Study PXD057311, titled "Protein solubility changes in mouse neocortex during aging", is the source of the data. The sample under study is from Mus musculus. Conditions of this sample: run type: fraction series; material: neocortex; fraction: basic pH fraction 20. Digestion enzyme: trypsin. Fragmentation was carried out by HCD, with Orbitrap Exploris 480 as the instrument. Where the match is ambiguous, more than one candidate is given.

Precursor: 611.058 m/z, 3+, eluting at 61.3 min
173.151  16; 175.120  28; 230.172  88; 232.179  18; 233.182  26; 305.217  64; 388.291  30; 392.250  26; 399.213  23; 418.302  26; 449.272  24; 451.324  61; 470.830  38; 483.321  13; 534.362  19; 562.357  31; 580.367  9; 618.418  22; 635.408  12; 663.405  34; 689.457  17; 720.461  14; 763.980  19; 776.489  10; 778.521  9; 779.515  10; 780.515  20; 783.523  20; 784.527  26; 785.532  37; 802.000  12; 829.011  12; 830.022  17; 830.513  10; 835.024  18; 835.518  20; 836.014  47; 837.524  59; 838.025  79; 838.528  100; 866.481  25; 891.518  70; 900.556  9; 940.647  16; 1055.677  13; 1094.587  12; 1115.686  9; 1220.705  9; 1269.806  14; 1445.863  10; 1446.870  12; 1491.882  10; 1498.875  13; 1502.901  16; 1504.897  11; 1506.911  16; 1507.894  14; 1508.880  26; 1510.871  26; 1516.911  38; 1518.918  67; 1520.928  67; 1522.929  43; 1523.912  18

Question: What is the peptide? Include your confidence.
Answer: (+304.21)-SGITLDGK(+304.21)K(+304.21)
Estimated confidence: confident, 99%

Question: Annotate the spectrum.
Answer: b6 (891.518) | intact tag (305.217) | y1 (451.324) | y3^2 (470.830) | b4 (663.405) | b3 (562.357) | b1 (392.250) | b2 (449.272) | a3 (534.362) | y3 (940.647) | y6 (1269.806) | y8^2 (720.461) | y4 (1055.677) | y6^2 (635.408) | b5 (776.489)

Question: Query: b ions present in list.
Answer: b1, b2, b3, b4, b5 and b6.